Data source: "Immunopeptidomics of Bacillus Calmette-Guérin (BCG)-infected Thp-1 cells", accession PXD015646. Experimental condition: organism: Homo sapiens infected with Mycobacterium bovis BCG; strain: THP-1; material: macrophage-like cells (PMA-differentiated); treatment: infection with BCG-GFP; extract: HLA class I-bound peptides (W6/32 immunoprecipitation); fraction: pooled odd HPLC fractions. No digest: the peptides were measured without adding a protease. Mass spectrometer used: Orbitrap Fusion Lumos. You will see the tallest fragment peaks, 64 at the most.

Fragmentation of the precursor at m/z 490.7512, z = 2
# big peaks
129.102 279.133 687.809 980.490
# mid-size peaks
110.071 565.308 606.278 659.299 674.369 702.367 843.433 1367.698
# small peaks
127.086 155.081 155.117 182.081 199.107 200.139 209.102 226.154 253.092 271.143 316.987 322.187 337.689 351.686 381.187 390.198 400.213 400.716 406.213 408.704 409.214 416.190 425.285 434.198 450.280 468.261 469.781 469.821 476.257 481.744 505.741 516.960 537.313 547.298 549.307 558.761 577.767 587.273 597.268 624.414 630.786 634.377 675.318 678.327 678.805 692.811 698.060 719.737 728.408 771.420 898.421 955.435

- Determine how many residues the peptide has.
  The peptide has 8 residues.

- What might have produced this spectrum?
  HDKLAHPY
Confidence in the match: confident, 99%
Alternative assignments: nothing close

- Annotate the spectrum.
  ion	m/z
precursor	980.490
y2	279.133
b6	702.367
a6	674.369
imm H	110.071
b5	565.308
y7	843.433
b2	253.092
y6	728.408
b6^2	351.686
int(KLAH)	450.280
b4-H2O	476.257
precursor-H2O^2	481.744
y3	416.190
b3	381.187
b7^2	400.213
b5-H2O	547.298
int(LAH)	322.187
a5	537.313
y1	182.081

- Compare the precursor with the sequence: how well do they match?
  The theoretical value, m/z 490.7511, yields a relative error of +0.3 ppm.

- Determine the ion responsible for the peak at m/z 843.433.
  m/z 843.433 corresponds to y7, i.e. the last 7 residues (DKLAHPY), charge 1+.

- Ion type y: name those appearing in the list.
  y1, y2, y3, y6 and y7.